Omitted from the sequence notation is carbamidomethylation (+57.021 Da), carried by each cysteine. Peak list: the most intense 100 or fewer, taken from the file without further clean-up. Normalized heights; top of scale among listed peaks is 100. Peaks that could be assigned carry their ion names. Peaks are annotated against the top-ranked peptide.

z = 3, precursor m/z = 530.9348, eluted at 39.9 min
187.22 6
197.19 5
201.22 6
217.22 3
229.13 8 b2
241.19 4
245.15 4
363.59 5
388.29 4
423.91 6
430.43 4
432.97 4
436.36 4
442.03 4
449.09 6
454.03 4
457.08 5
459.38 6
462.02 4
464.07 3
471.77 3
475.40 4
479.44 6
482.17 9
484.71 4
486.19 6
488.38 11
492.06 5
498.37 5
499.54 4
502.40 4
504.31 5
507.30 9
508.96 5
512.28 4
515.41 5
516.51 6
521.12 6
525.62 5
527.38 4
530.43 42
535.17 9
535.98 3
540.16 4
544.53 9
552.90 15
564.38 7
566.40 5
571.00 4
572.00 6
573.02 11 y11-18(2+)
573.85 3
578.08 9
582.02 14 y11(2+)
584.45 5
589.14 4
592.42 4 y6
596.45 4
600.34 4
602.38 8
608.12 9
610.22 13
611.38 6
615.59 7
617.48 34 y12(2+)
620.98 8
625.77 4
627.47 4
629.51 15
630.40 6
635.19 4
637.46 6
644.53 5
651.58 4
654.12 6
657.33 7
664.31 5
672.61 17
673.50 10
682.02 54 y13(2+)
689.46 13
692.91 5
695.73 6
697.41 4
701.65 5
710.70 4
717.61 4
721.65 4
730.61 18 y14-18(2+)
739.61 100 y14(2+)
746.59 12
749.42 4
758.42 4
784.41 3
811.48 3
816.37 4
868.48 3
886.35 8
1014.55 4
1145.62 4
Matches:
#1 IDEANQRATKMLGSG: near certain, 99%
Modifications: none
Elemental formula: C64H111N21O24S
Theoretical neutral mass: 1589.7832 Da
Precursor mass error: -0.4 ppm
Taxon: Pogona vitticeps
Measured neutral mass: 1589.783 Da
Order not shown by the fragments: N5-T9, K10-G15

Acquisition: The analysed material came from Pogona vitticeps. The digestion used trypsin. Instrument | Orbitrap Fusion Lumos. Low-resolution MS/MS; allow 0.5 m/z on fragment masses.